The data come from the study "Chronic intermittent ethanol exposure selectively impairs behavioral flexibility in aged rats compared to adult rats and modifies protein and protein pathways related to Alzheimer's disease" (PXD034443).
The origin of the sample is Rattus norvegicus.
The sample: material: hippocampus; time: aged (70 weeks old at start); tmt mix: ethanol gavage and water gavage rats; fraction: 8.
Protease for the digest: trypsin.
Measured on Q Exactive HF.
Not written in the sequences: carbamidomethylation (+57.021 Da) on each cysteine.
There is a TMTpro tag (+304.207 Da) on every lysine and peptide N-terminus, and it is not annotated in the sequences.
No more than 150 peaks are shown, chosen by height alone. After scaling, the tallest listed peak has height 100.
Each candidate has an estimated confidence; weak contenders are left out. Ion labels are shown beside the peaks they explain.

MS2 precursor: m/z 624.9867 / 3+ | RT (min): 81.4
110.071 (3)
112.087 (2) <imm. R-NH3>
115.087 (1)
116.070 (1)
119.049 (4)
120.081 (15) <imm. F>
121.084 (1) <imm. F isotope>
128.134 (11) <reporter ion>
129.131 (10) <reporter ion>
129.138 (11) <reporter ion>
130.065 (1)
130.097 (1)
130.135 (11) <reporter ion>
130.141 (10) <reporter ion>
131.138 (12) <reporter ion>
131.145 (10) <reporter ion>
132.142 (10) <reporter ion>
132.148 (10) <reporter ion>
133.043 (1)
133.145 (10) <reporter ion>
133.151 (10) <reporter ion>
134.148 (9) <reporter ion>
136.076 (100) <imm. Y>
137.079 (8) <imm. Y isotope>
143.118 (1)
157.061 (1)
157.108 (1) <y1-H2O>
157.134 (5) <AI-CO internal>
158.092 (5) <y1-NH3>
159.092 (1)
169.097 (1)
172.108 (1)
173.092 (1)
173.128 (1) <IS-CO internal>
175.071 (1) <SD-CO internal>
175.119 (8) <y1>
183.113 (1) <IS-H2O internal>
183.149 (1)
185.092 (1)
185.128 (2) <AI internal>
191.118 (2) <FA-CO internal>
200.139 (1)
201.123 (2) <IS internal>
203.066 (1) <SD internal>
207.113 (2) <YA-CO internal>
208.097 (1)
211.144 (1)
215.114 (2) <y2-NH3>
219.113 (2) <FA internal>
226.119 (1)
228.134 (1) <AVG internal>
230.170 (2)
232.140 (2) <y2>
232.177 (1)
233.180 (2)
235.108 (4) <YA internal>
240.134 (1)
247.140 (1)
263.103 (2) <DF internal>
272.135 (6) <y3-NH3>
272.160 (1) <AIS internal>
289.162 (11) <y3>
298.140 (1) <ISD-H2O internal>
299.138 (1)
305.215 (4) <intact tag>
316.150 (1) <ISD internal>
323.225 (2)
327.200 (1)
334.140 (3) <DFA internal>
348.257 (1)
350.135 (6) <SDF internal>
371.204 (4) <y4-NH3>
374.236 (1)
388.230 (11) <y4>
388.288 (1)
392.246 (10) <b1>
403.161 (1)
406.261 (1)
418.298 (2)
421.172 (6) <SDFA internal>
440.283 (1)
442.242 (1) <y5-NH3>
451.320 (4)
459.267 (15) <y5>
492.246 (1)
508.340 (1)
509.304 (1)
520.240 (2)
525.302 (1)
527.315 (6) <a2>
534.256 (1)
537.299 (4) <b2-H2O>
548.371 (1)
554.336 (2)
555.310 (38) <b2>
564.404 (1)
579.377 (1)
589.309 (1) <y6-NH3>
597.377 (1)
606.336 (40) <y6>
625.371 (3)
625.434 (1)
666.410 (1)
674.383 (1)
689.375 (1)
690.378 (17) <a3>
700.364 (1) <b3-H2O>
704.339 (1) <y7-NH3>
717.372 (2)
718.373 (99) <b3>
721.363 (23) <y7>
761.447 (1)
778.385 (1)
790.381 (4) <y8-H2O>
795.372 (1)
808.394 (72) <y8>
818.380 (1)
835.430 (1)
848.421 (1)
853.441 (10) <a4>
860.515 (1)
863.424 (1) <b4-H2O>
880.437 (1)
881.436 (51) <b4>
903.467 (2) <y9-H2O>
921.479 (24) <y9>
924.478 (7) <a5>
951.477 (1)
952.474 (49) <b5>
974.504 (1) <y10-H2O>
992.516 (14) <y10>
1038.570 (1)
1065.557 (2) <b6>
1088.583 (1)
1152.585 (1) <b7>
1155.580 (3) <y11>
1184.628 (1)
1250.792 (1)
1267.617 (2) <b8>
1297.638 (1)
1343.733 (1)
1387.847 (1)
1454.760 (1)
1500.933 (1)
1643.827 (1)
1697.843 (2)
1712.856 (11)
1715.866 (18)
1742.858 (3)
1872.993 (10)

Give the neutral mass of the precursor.
Take the m/z, subtract 1.00728, multiply what remains by 3, and you get 1871.938 Da.

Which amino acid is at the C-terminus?
The residue is arginine (R).

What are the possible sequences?
SYYYAISDFAVGGR
Confidence: 99%

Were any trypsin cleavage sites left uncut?
No, none.

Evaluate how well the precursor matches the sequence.
m/z (calc) = 624.9866; error = +0.2 ppm.

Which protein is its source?
Laminin subunit gamma-1 (Lamc1, F1MAA7), residues 270 to 283.

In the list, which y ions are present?
y1, y2, y3, y4, y5, y6, y7, y8, y9, y10 and y11.